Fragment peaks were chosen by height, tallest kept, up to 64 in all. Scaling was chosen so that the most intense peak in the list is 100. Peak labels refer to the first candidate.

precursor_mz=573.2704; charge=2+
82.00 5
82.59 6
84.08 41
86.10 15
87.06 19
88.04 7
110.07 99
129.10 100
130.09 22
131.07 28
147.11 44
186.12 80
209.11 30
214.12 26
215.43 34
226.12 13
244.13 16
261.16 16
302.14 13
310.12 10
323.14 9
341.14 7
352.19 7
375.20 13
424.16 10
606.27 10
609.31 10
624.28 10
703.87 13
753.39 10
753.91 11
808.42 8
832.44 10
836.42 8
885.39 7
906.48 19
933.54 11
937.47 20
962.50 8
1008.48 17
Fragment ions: 84.08: immonium K-NH3, 86.10: immonium L/I, 87.06: immonium N, 88.04: immonium D, 110.07: immonium H, 129.10: y1-H2O+, 130.09: y1-NH3+, 147.11: y1+, 244.13: y2-NH3+, 261.16: y2+, 310.12: b3+, 375.20: y3+, 424.16: b4+, 606.27: b6-H2O+, 609.31: y5+, 624.28: b6+, 836.42: y7+, 885.39: b8+, 1008.48: y9+
Interpretation: HGDNISFNNK
Chance of being right: 0.99
Elemental formula: C48H72N16O17
Calculated mass: 1144.5261 Da
Error: +0.1 ppm
Share of listed intensity explained: 56%
Protein match: Uncharacterized protein (PF3D7_1410700, Q8ILY8)
Protein positions: 225-234
Species: Plasmodium falciparum
Precursor neutral mass: 1144.526 Da
Order not fixed by the main ion series: G2-D3

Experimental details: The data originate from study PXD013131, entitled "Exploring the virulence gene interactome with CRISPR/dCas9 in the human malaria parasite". Sample organism: Plasmodium falciparum 3D7. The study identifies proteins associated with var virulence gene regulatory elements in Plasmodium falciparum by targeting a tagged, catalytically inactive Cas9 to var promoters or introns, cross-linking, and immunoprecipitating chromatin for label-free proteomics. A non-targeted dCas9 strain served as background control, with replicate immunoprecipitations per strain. Experimental condition: strain: 3D7. Peptides were produced with trypsin as the protease. Recorded with HCD fragmentation (instrument: Q Exactive HF-X).